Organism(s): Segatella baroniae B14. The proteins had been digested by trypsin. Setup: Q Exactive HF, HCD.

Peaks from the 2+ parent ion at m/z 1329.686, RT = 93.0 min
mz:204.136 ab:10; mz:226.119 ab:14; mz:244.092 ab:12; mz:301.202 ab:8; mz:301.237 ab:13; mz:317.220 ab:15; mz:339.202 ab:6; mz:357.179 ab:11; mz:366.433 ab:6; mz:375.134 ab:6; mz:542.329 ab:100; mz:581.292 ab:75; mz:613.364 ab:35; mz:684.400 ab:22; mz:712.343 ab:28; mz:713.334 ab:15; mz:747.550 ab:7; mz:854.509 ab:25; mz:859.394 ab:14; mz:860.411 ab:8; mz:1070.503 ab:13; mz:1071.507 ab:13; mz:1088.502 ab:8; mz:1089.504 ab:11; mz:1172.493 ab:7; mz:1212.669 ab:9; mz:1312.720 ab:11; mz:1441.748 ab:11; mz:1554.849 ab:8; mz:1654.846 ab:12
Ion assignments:
* 204.136 = y2 +GK
* 317.220 = y3 +I
* 542.329 = y5 +PQ
* 613.364 = y6 +A
* 684.400 = y7 +A
* 854.509 = y9 +GL
* 1654.846 = y17
* 581.292 = b5-NH3
* 712.343 = b6-NH3
* 859.394 = b7-NH3
* 1088.502 = b9-NH3
* 226.119 = internal PQ
* 244.092 = internal QD
* 339.202 = internal PQI
* 357.179 = internal IQD
* 375.134 = internal QDM
Peptide candidates:
- QLIQDMFQTLDNSNGVGLAAPQIGK [fairly high]
Mods: none | Formula: C115H188N32O38S | Theoretical neutral mass: 2657.3483 Da | Bond coverage: 7 of 24 | Protein: Peptide deformylase (def, D8DUP0) | Residues: 29-53 | Order not fixed by the main ion series: Q1-Q8, T9-V16, G17-L18, P21-Q22, G24-K25